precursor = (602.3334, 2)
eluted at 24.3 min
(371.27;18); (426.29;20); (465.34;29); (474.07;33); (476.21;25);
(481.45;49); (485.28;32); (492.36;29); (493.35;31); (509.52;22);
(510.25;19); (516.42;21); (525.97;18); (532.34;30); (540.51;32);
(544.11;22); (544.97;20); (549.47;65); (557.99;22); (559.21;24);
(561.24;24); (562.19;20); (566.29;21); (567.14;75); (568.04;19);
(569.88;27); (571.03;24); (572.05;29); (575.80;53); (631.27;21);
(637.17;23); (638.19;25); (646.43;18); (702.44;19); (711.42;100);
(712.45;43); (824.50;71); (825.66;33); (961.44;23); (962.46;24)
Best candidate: ANGHLLLNSEK(+8.01) 99%
PTMs: a heavy SILAC label on K11 | Calculated mass: 1202.6499 Da | Bond coverage: 6 of 10 | Source protein: Leucine--tRNA ligase, cytoplasmic (LARS1, Q9P2J5) | Species: Homo sapiens | Stretches of unproven order: N2-G3, S9-K11
Fragment matches: {"y6": 711.42, "y10(2+)": 567.14, "y7": 824.50, "y8(2+)": 481.45, "y6+i": 712.45, "y7+i": 825.66, "y4": 485.28, "b5": 493.35, "b5-NH3": 476.21, "y8": 961.44, "b7-NH3": 702.44, "y3": 371.27}

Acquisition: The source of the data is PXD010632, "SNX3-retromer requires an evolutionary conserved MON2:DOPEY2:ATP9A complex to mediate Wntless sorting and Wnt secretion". Species: Homo sapiens. Recorded for this sample: strain: RPE-1; material: cell lysate; extract: GFP nanotrap immunoprecipitation; silac channels: GFP (light), GFP-SNX3 (medium), GFP-SNX12 (heavy). The protease used was trypsin. Instrument = LTQ Orbitrap Velos; fragmentation = CID. MS2 resolution: low (0.5 m/z tolerance).